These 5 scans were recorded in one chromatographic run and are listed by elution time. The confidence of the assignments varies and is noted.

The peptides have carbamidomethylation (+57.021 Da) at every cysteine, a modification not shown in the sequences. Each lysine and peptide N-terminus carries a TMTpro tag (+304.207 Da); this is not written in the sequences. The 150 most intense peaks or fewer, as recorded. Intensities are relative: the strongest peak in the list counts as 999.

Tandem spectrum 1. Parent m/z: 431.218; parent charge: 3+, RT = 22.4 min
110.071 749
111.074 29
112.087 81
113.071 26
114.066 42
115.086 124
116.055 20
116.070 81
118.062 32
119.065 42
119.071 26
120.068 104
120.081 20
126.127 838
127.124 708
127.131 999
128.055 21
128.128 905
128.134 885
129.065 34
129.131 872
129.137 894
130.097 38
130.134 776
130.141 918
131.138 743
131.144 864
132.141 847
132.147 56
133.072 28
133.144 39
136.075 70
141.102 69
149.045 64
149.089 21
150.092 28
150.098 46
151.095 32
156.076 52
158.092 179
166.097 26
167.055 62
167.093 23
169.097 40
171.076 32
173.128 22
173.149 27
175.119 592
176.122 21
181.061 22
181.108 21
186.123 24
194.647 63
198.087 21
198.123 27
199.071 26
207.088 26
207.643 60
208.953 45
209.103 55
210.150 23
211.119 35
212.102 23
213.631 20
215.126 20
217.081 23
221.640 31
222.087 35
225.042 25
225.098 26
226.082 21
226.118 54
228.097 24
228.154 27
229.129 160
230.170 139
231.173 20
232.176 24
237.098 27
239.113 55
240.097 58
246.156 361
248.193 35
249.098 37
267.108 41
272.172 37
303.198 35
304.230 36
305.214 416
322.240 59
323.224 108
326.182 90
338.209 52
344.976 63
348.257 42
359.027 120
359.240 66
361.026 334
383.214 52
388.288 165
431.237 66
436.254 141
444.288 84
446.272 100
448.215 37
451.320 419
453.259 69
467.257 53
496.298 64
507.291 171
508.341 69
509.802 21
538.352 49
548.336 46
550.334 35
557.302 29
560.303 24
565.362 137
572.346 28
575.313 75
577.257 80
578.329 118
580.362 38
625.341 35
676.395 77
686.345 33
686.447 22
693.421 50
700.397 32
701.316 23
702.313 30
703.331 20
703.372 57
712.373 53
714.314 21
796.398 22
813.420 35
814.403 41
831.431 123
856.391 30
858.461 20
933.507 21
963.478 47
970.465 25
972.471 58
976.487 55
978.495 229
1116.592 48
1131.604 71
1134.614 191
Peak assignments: {"127.131": "tag reporter", "130.141": "tag reporter", "128.128": "tag reporter", "129.137": "tag reporter", "128.134": "tag reporter", "129.131": "tag reporter", "131.144": "tag reporter", "132.141": "tag reporter", "126.127": "tag reporter", "130.134": "tag reporter", "110.071": "imm(H)", "131.138": "tag reporter", "127.124": "tag reporter", "175.119": "y1", "305.214": "intact tag", "246.156": "y2", "158.092": "y1-NH3", "507.291": "b2", "229.129": "y2-NH3", "436.254": "b1", "578.329": "b3", "112.087": "imm(R-NH3)", "577.257": "y5", "132.147": "tag reporter", "133.144": "tag reporter", "448.215": "y4", "550.334": "a3", "856.391": "y8", "111.074": "imm(H) isotope", "714.314": "y6", "176.122": "y1 isotope"}
Likeliest peptide: MAAHESDAR
Match confidence: 0.99
Runners-up: n/a
Formula: C46[13C]7H87N15[15N]2O18S; Monoisotopic mass: 1290.6311 Da; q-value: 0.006; Protein's organism: Mus musculus; Measured neutral mass: 1290.632 Da; Peptide ends: one end was not made by the enzyme; Order not shown by the fragments: S6-D7

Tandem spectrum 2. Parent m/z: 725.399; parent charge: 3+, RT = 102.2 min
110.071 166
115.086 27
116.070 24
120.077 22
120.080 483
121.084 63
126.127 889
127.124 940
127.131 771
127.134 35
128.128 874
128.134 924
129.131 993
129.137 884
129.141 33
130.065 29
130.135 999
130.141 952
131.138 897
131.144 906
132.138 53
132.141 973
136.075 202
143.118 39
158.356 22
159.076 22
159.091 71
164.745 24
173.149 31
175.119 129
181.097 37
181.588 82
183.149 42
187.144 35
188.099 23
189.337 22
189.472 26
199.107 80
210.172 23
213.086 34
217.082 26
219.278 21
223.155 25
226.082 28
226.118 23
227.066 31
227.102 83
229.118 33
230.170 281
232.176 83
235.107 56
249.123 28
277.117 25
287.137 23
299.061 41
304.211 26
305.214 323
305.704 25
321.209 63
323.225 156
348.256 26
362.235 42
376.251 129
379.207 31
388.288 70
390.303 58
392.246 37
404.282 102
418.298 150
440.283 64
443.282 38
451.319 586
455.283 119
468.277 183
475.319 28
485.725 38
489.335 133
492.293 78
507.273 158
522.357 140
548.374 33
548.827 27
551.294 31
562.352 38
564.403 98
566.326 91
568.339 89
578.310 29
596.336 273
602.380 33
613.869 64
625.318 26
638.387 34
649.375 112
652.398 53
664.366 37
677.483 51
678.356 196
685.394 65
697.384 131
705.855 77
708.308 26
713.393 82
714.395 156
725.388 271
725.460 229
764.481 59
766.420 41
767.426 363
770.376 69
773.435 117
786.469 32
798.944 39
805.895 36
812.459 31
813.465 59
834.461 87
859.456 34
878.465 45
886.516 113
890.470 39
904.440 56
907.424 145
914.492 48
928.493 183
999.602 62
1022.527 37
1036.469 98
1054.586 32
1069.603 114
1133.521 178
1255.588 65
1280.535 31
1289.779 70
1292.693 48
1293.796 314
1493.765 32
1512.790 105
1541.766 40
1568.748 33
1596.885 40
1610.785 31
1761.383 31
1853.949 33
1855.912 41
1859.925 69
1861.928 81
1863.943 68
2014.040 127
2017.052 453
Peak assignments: {"130.135": "tag reporter", "129.131": "tag reporter", "132.141": "tag reporter", "130.141": "tag reporter", "127.124": "tag reporter", "128.134": "tag reporter", "131.144": "tag reporter", "131.138": "tag reporter", "126.127": "tag reporter", "129.137": "tag reporter", "128.128": "tag reporter", "127.131": "tag reporter", "451.319": "y1", "305.214": "intact tag", "507.273": "b2", "564.403": "y2", "834.461": "y13++", "764.481": "y4", "132.138": "tag reporter", "1596.885": "y12", "798.944": "y12++", "392.246": "b1", "127.134": "tag reporter", "129.141": "tag reporter", "1610.785": "b13", "578.310": "b3"}
Likeliest peptide: SDAPTGDVLLDEALK and a sodium ion in place of a proton (+21.982 Da), position not fixed by the fragments
Match confidence: 0.40
Runners-up: n/a
Measured neutral mass: 2173.175 Da

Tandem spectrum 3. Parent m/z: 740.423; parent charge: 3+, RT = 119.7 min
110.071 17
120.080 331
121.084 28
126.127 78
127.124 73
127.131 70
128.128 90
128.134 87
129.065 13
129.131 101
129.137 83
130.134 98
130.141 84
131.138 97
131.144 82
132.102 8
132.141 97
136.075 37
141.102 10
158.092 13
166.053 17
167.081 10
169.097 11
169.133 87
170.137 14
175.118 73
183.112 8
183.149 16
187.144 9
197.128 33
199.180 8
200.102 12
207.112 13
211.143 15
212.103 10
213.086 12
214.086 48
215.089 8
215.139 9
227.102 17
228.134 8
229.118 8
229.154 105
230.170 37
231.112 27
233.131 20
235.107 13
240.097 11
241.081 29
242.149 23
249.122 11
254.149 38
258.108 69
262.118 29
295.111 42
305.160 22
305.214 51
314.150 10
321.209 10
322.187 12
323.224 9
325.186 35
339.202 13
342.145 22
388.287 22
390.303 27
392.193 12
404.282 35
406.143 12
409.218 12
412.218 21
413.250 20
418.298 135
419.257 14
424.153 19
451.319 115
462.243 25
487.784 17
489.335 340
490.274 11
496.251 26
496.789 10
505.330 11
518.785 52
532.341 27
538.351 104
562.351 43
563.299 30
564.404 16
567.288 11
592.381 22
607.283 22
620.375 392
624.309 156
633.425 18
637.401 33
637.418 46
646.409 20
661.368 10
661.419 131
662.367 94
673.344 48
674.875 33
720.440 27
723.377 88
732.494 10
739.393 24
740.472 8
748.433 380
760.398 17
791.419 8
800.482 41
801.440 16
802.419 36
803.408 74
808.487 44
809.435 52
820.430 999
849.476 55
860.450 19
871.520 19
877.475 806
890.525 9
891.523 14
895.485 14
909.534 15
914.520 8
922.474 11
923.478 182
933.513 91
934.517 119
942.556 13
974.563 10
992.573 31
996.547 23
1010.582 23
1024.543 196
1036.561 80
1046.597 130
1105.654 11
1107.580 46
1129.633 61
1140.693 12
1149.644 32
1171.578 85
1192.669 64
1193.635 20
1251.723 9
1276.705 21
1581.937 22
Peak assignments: {"120.080": "imm(F)", "923.478": "b5", "451.319": "y1", "538.351": "y2", "129.131": "tag reporter", "130.134": "tag reporter", "132.141": "tag reporter", "131.138": "tag reporter", "662.367": "b3", "128.128": "tag reporter", "128.134": "tag reporter", "130.141": "tag reporter", "129.137": "tag reporter", "131.144": "tag reporter", "1036.561": "b6", "126.127": "tag reporter", "127.124": "tag reporter", "127.131": "tag reporter", "809.435": "b4", "305.214": "intact tag", "637.418": "y3", "800.482": "y4", "136.075": "imm(Y)", "1149.644": "b7", "563.299": "b2", "121.084": "imm(F) isotope", "871.520": "y5", "895.485": "a5", "942.556": "y6", "791.419": "b4-H2O"}
Likeliest peptide: EEVFNILQAAYVSK
Match confidence: 0.99
Runners-up: n/a
Formula: C90[13C]14H165N19[15N]4O29; Monoisotopic mass: 2218.2495 Da; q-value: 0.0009; Protein's organism: Mus musculus; Measured neutral mass: 2218.247 Da; Order not shown by the fragments: E1-E2

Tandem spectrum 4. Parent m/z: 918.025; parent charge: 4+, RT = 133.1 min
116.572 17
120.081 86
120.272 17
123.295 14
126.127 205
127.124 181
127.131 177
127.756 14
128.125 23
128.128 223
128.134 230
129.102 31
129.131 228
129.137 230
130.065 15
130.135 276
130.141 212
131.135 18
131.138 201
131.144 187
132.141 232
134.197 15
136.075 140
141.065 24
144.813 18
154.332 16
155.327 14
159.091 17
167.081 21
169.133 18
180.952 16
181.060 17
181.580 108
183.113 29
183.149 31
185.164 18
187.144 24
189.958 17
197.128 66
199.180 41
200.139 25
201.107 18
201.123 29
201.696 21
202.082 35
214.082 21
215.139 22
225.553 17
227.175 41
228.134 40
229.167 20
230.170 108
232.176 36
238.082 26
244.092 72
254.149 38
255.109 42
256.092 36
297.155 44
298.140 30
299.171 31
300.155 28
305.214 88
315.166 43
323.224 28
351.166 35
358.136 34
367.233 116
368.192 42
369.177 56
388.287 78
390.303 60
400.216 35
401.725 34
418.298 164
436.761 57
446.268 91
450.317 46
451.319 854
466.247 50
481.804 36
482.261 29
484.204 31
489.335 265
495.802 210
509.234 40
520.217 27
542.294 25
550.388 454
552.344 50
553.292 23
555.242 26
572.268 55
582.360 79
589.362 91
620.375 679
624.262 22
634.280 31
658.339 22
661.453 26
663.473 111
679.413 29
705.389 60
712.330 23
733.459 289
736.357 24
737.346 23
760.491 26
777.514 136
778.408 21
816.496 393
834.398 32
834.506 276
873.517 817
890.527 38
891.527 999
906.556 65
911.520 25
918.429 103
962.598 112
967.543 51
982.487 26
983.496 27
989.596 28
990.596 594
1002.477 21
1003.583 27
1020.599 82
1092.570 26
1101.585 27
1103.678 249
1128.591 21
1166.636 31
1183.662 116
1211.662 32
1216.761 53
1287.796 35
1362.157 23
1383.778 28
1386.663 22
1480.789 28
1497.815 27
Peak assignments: {"891.527": "b6", "451.319": "y1", "873.517": "b6-H2O", "620.375": "b3", "990.596": "b7", "550.388": "y2", "816.496": "b5-H2O", "733.459": "b4", "834.506": "b5", "130.135": "tag reporter", "489.335": "b2", "1103.678": "b8", "132.141": "tag reporter", "128.134": "tag reporter", "129.137": "tag reporter", "129.131": "tag reporter", "128.128": "tag reporter", "130.141": "tag reporter", "126.127": "tag reporter", "131.138": "tag reporter", "131.144": "tag reporter", "127.124": "tag reporter", "127.131": "tag reporter", "418.298": "b1", "136.075": "imm(Y)", "777.514": "y4", "1183.662": "y7", "962.598": "a7", "663.473": "y3", "305.214": "intact tag", "1020.599": "y6", "244.092": "internal NE", "197.128": "internal LT-H2O", "906.556": "y5", "390.303": "a1", "1216.761": "b9", "297.155": "internal LNS-H2O", "315.166": "internal LNS", "199.180": "internal LL-CO", "227.175": "internal LL", "228.134": "internal LN", "1287.796": "b10", "202.082": "internal NS", "400.216": "internal TLNA", "358.136": "internal NEN", "299.171": "internal LNA", "1166.636": "y7-NH3", "183.113": "internal SI-H2O", "201.123": "internal SI", "300.155": "internal LAN[Deamidated]", "1480.789": "y10-NH3", "1383.778": "y9", "1497.815": "y10", "760.491": "y4-NH3", "200.139": "internal LN-CO", "187.144": "internal LT-CO", "128.125": "tag reporter", "215.139": "internal LT", "131.135": "tag reporter"}
Likeliest peptide: LAMLTGVLLAN[Deamidated]GTLNASILNSLYNENLVK
Match confidence: 0.75
Runners-up: LAMLTGVLLANGTLN[Deamidated]ASILNSLYNENLVK (0.15)
Protein's organism: Mus musculus; Measured neutral mass: 3668.071 Da

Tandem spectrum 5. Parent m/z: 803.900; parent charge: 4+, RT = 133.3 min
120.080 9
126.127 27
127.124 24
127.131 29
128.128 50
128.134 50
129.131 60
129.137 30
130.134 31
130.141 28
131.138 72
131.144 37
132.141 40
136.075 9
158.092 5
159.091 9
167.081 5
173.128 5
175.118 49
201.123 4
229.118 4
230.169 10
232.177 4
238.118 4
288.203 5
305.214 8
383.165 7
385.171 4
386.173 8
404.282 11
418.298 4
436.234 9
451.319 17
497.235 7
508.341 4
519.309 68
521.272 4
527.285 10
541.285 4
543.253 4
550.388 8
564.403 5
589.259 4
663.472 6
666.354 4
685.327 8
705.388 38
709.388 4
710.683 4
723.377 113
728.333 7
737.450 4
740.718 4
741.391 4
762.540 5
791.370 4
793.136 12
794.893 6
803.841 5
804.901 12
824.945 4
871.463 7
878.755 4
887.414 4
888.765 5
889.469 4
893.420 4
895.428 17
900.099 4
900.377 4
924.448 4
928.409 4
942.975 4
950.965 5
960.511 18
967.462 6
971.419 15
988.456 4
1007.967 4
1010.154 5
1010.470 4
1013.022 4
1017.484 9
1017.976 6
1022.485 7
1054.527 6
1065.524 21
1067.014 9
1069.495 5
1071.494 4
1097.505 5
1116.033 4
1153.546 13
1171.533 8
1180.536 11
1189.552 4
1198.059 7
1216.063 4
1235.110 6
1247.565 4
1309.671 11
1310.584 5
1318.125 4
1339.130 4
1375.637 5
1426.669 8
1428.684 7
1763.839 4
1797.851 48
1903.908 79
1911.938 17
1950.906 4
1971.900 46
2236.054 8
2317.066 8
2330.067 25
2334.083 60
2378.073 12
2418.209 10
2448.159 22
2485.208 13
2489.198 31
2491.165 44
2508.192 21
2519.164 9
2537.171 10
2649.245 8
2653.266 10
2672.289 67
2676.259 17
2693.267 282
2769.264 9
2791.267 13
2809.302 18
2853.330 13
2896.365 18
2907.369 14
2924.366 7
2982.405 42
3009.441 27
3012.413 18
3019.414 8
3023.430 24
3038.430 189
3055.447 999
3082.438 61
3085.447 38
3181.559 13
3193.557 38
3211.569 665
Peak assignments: none
Likeliest peptide: no reliable match
Measured neutral mass: 3211.571 Da

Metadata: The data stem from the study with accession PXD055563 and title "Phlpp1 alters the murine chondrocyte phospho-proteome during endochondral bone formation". Origin (species): Mus musculus. The sample: material: chondrocytes; extract: total protein (unenriched); fraction: 05. Enzyme: trypsin. Instrument used: Orbitrap Fusion Lumos.